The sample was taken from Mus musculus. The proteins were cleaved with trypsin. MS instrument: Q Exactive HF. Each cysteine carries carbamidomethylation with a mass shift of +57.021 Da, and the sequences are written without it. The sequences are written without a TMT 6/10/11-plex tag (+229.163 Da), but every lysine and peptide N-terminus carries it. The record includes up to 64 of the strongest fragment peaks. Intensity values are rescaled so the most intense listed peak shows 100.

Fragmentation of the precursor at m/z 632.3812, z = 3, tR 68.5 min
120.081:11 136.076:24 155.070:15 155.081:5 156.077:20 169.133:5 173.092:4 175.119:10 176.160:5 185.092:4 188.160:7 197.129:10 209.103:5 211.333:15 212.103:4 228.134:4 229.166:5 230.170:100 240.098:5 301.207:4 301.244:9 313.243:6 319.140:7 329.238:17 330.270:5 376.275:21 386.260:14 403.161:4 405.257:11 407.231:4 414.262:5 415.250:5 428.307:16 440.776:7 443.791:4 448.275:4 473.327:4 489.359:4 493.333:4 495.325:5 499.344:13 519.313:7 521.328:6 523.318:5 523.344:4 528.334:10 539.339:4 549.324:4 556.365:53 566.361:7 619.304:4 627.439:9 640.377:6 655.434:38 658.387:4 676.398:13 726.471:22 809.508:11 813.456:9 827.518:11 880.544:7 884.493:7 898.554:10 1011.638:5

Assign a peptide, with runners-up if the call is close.
1. VVAGVATALAHKYH (confident, 99%)

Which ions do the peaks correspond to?
230.170 is tag ion | 556.365 is b(4) | 655.434 is b(5) | 136.076 is immonium Y | 726.471 is b(6) | 156.077 is y(1) | 329.238 is b(1) | 428.307 is b(2) | 499.344 is b(3) | 676.398 is y(3) | 809.508 is b(7)-H2O | 827.518 is b(7) | 898.554 is b(8) | 813.456 is y(4) | 301.244 is a(1) | 627.439 is a(5) | 880.544 is b(8)-H2O | 566.361 is int AHK | 319.140 is y(2) | 884.493 is y(5) | 521.328 is int KY | 155.081 is int AT-H2O | 495.325 is int HK | 1011.638 is b(9) | 209.103 is int AH | 407.231 is y(4)(2+) | 173.092 is int AT | 658.387 is y(3)-H2O | 493.333 is int KY-CO | 228.134 is int VAG

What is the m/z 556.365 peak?
The peak at m/z 556.365 comes from b(4), that is, the first 4 residues (VVAG), charge 1+.